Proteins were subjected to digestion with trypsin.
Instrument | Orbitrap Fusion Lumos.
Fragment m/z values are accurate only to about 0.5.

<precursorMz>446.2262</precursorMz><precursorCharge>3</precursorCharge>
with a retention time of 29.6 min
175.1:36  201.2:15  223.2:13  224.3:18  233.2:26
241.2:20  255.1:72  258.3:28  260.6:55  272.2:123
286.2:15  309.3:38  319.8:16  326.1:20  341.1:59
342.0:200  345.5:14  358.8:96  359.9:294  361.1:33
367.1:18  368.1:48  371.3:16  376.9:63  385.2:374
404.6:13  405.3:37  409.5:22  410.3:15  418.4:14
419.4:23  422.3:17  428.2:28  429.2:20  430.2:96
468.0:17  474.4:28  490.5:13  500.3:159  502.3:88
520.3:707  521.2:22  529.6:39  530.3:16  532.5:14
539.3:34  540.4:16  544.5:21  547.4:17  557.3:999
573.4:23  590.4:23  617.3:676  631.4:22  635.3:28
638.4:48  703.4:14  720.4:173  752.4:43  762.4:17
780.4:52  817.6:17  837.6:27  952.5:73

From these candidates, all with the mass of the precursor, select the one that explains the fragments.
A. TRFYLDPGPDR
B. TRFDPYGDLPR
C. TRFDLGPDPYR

B
Matched b and y fragment ions: 6 for A, 20 for B and 10 for C.

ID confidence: high, 99%
Annotated peaks: [(175.1, "y1"), (241.2, "b2-NH3"), (255.1, "y2-NH3"), (258.3, "b2"), (272.2, "y2"), (309.3, "b5^2"), (385.2, "y3"), (405.3, "b3"), (419.4, "b7^2"), (500.3, "y4"), (502.3, "b4-H2O"), (520.3, "b4"), (521.2, "b4 13C"), (539.3, "y5-H2O"), (540.4, "y5-H2O 13C"), (557.3, "y5"), (617.3, "b5"), (720.4, "y6"), (780.4, "b6"), (952.5, "b8")]